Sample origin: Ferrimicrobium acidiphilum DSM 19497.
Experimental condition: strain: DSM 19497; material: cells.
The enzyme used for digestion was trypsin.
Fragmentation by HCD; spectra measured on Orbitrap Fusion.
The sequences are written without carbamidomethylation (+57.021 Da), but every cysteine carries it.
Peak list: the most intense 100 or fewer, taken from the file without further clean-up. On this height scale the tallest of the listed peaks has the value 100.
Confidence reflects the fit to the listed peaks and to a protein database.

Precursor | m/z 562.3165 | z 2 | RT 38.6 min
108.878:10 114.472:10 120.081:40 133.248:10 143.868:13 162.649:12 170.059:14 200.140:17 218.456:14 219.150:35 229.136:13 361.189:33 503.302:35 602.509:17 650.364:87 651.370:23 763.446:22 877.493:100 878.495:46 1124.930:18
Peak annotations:
y8 877.493
y6 650.364
y8+i 878.495
imm. F 120.081
y5 503.302
a2 219.150
b3 361.189
y6+i 651.370
y7 763.446
b2-H2O 229.136
Best candidate: FVNIFGGITR [0.90]
Mods: none | Elemental formula: C53H82N14O13 | Monoisotopic mass: 1122.6186 Da | Precursor error: -0.1 ppm | Cleavages seen: 4 of 9 | Protein match: Succinate--CoA ligase [ADP-forming] subunit beta (sucC, A0A0D8FTE7) | Location: 307-316 | Taxon: Ferrimicrobium acidiphilum | Residues the ladder does not order: F1-V2, G6-R10